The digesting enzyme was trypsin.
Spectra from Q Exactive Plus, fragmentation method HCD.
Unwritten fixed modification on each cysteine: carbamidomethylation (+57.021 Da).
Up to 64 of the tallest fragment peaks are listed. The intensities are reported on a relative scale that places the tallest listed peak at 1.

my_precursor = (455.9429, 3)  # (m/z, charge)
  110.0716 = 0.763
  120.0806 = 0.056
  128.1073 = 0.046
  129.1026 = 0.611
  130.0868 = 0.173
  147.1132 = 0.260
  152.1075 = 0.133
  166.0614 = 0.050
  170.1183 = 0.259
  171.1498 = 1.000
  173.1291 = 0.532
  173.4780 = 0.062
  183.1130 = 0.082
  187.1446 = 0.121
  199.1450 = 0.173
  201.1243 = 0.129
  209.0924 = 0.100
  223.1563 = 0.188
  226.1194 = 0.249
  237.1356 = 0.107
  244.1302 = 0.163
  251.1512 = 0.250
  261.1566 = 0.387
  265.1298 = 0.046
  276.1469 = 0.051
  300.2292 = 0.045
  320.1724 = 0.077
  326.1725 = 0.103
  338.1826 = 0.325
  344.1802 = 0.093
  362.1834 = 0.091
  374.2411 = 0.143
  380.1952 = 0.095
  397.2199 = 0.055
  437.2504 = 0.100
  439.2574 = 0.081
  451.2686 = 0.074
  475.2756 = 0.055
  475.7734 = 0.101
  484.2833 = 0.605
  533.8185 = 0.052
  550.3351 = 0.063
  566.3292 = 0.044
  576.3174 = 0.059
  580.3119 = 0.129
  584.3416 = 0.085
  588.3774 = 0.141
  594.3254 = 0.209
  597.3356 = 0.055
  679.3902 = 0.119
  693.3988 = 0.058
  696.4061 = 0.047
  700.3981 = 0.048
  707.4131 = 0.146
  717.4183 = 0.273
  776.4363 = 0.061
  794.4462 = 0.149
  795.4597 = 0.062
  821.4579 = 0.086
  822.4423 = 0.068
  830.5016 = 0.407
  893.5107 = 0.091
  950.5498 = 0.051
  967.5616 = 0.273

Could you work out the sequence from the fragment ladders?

The uncharged mass of the precursor at m/z 455.9429 (3+) is 1364.807 Da.

For the y series, read from the C-terminus and start from water plus a proton (19.018):
y1 147.1132: +128.0954 = K
y2 261.1566: +114.0434 = N
y3 374.2411: +113.0845 = L/I
y(n) 588.3774: +214.1363 = possibly L/I + T
y(n) 717.4183: +129.0409 = E
y(n) 830.5016: +113.0833 = L/I
y(n) 967.5616: +137.0600 = H
What is left from the last y ion to MH+: 398.25 = a gap of unknown composition

Result: {398.25}HLE{214.1363}LNK, incomplete where a mass is shown. Any L could be I.

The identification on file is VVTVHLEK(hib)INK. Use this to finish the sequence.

398.25 = VVTV (calculated 398.253)
214.1363 = K(hib) (calculated 214.132)
Whole peptide: calculated 1364.803 Da, measured 1364.807.

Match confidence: 0.90
Labelled peaks: 110.07 imm. H | 129.10 y1-H2O | 130.09 y1-NH3 | 147.11 y1 | 171.15 a2 | 173.13 internal VT-CO | 183.11 internal VT-H2O | 199.15 b2 | 201.12 internal VT | 223.16 internal HL-CO | 237.14 internal VH | 244.13 y2-NH3 | 251.15 internal HL | 261.16 y2 | 320.17 internal TVH-H2O | 326.17 internal EK(hib)-H2O | 338.18 internal TVH | 344.18 internal EK(hib) | 362.18 internal HLE-H2O | 374.24 y3 | 380.20 internal HLE | 437.25 internal VTVH | 451.27 internal TVHL | 475.28 y7-H2O 2+ | 475.77 y7-NH3 2+ | 484.28 y7 2+ | 533.82 y8 2+ | 584.34 y9 2+ | 588.38 y4 | 594.33 internal HLEK(hib) | 717.42 y5 | 830.50 y6 | 967.56 y7